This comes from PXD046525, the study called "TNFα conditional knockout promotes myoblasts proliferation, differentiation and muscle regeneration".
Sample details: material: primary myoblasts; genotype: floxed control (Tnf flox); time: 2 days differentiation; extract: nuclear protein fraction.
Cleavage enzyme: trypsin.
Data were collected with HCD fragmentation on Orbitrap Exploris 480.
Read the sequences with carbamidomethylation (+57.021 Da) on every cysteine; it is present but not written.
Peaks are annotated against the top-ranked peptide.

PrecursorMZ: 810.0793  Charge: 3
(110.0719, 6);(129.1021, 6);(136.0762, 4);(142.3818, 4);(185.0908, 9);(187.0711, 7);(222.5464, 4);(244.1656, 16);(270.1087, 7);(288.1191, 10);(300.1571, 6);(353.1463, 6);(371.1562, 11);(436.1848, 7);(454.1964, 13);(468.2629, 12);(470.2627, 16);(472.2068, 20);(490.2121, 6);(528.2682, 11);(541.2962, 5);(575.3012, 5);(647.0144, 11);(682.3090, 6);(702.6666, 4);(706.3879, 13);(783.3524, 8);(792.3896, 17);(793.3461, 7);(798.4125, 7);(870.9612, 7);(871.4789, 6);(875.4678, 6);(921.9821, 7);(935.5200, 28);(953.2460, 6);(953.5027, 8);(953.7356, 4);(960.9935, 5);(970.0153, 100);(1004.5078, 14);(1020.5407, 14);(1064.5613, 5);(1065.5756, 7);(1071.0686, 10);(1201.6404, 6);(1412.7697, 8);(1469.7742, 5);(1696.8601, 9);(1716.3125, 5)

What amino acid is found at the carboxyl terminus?
Lysine, written K.

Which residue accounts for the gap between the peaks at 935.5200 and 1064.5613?
It works out to 129.0413, which fits glutamate (E) (residue mass 129.0426).

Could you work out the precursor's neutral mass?
Subtract 1.00728 from the m/z and multiply the result by 3: 2427.216 Da.

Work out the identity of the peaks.
  244.1656 y2 +PK
  470.2627 y4 +PE
  541.2962 y5 +A
  935.5200 y9
  468.2629 y9(2+)
  1064.5613 y10 +E
  1201.6404 y11 +H
  706.3879 y13(2+) +PI
  870.9612 y16(2+) +TID
  970.0153 y18(2+) +PT
  1020.5407 y19(2+) +T
  1071.0686 y20(2+) +T
  187.0711 b2 +AD
  288.1191 b3 +T
  490.2121 b5 +TT
  129.1021 y1-H2O
  960.9935 y18-H2O(2+)
  270.1087 b3-H2O
  371.1562 b4-H2O
  472.2068 b5-H2O
  185.0908 int. PS
  300.1571 int. TTP
  528.2682 int. PTTID
  110.0719 immonium H

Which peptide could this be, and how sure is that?
1. ADTTTPTTIDPIHEPPSLAPEPK (0.99)